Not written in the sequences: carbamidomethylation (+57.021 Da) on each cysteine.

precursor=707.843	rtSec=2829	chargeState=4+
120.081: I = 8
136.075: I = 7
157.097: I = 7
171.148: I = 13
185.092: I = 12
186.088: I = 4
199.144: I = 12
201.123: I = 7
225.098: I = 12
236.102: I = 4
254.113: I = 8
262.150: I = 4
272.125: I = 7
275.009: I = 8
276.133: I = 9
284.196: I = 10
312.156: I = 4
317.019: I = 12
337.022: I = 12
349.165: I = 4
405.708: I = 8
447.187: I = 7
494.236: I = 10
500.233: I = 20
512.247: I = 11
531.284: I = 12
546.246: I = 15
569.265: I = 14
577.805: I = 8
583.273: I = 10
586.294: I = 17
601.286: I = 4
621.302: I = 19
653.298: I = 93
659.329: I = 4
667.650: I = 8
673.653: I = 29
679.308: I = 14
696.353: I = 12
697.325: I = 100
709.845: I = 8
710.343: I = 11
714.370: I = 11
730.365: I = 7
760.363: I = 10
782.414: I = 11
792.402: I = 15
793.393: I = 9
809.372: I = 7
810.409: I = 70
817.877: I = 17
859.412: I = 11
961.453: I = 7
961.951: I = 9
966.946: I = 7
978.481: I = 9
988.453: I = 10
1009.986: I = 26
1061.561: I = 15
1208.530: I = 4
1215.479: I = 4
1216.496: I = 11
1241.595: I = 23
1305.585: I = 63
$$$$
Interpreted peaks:
697.33 b7
653.30 y11++
810.41 b8
1305.59 y11
673.65 y18+++
1009.99 y18++
1241.60 y11-CH4SO
500.23 internal PSSLD
621.30 y11-CH4SO++
817.88 y14++
546.25 y4
792.40 b8-H2O
569.27 b6
679.31 b7-H2O
185.09 internal PS
225.10 b2
512.25 b5
782.41 a8
710.34 y12++ 13C
859.41 y7
583.27 y15+++
760.36 y13++
988.45 y8
494.24 b5-H2O
276.13 b6-H2O++
793.39 b8-NH3
961.95 y17++ 13C
709.85 y12++
405.71 b8++
254.11 internal PSS-H2O
809.37 y14-NH3++
447.19 internal PGYE
730.37 y6
201.12 internal SL
136.08 Imm-Y
272.13 internal PSS
157.10 internal PS-CO
961.45 y17++
659.33 y5
349.17 b7++
1208.53 y10
601.29 internal PSSLDT
186.09 internal GQ
262.15 y2
Shortlist:
1. SHSSLGQLPSSLDTLPGYEEALHM(ox)SR	secure
Formula: C120H190N34O43S; Monoisotopic mass: 2827.3447 Da; Bond coverage: 18 of 25; Order not shown by the fragments: S1-H2, S3-L5, G17-Y18, H23-M24, S25-R26

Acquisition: In terms of species, the sample is from Homo sapiens. Fragmentation by HCD.